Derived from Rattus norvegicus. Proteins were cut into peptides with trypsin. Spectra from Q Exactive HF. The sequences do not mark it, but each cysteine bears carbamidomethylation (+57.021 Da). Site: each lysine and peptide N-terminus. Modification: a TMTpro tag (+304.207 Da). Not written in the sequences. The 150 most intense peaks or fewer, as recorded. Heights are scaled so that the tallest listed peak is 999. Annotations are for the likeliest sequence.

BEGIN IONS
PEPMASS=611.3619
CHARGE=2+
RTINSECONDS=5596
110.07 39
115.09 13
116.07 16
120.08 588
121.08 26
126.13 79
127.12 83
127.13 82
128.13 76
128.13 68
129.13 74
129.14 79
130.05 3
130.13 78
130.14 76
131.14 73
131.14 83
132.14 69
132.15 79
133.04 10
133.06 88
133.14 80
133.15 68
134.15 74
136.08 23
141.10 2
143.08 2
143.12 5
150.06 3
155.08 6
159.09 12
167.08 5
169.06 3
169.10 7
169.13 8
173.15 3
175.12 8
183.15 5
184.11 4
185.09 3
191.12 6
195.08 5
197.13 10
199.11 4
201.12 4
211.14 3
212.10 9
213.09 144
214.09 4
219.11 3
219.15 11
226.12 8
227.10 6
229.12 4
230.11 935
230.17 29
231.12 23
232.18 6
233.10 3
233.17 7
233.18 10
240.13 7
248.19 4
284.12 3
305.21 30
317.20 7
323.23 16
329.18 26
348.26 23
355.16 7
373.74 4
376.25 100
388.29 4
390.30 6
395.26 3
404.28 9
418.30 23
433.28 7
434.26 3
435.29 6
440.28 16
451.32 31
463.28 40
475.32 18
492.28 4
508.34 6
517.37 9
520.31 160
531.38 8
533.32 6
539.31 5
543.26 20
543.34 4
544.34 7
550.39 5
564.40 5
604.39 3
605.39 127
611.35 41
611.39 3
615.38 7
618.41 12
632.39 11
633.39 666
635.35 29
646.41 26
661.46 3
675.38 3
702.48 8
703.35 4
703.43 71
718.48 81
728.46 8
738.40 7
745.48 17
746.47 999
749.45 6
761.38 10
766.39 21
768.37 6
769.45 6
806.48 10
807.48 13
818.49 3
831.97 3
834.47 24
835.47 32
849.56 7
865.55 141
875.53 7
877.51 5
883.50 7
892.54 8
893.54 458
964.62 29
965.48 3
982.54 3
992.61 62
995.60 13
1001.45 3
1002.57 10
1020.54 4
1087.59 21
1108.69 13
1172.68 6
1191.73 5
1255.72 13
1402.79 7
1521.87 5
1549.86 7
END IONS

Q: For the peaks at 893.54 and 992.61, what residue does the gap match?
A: The separation is 99.07, consistent with valine (V) at residue mass 99.07.

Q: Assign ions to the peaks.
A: 120.08 = F immonium; 121.08 = F immonium iso1; 126.13 = reporter; 127.12 = reporter; 127.13 = reporter; 128.13 = reporter; 128.13 = reporter; 129.13 = reporter; 129.14 = reporter; 130.13 = reporter; 130.14 = reporter; 131.14 = reporter; 131.14 = reporter; 132.14 = reporter; 132.15 = reporter; 133.14 = reporter; 133.15 = reporter; 134.15 = reporter; 169.13 = internal VP-CO; 197.13 = internal VP; 212.10 = y2-H2O; 213.09 = y2-NH3; 214.09 = y2-NH3 iso1; 230.11 = y2; 231.12 = y2 iso1; 305.21 = whole tag; 329.18 = y3; 348.26 = a1; 376.25 = b1; 435.29 = a2; 463.28 = b2; 520.31 = b3; 605.39 = a4; 615.38 = b4-H2O; 633.39 = b4; 718.48 = a5; 728.46 = b5-H2O; 746.47 = b5; 865.55 = a6; 875.53 = b6-H2O; 893.54 = b6; 964.62 = a7; 992.61 = b7

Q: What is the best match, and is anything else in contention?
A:
* ASGLLFVPN (confidence 0.99)

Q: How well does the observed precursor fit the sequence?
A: Taking 611.3618 as the calculated m/z, the error equals +0.2 ppm.

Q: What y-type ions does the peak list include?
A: y2 and y3.

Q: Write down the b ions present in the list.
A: b1, b2, b3, b4, b5, b6 and b7.

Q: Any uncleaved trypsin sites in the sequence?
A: Missed sites: 0.